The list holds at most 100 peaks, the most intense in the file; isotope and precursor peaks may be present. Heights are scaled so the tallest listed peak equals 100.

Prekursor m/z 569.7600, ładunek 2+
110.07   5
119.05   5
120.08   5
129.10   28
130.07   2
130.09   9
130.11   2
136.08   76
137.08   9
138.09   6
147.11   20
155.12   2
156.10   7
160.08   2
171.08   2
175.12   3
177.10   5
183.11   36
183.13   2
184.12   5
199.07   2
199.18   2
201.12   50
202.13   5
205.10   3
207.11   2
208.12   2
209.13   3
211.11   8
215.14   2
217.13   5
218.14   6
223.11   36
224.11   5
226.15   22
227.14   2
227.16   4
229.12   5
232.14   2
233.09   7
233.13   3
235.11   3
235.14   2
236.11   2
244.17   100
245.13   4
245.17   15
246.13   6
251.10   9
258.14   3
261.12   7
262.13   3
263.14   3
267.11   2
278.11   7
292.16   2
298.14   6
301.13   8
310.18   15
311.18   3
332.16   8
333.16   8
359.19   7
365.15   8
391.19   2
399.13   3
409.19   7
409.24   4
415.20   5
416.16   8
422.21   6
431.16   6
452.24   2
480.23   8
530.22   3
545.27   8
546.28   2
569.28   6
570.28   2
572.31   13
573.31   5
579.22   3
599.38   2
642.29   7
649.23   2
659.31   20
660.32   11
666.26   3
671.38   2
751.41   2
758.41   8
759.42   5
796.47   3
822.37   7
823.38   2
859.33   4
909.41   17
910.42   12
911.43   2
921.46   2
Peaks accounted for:
147.11 y1
244.17 y2
359.19 y3
545.27 y4
659.31 y5
822.37 y6
909.41 y7
229.12 b2
129.10 y1-H2O
130.09 y1-NH3
226.15 y2-H2O
227.14 y2-NH3
642.29 y5-NH3
211.11 b2-H2O
298.14 b3-H2O
201.12 a2
223.11 int. SY-CO
233.09 int. SY-H2O
251.10 int. SY
278.11 int. YN
301.13 int. NW
365.15 int. SYN
416.16 int. NWD
579.22 int. YNWD
136.08 immonium Y
130.11 y1-H2O isotope
137.08 immonium Y isotope
202.13 a2 isotope
224.11 int. SY-CO isotope
227.16 y2-H2O isotope
245.17 y2 isotope
546.28 y4 isotope
660.32 y5 isotope
823.38 y6 isotope
Top hit: EVSYNWDPK as its M+1 isotope
Confidence: 90%
Mods: none
Chemical formula: C52H72N12O17
Cleavages seen: 7 of 8
Protein's organism: Homo sapiens
Neutral mass: 1137.505 Da (M+1 peak)

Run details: Material from Homo sapiens was analysed. Enzyme used for proteolysis: trypsin. Fragmented using HCD.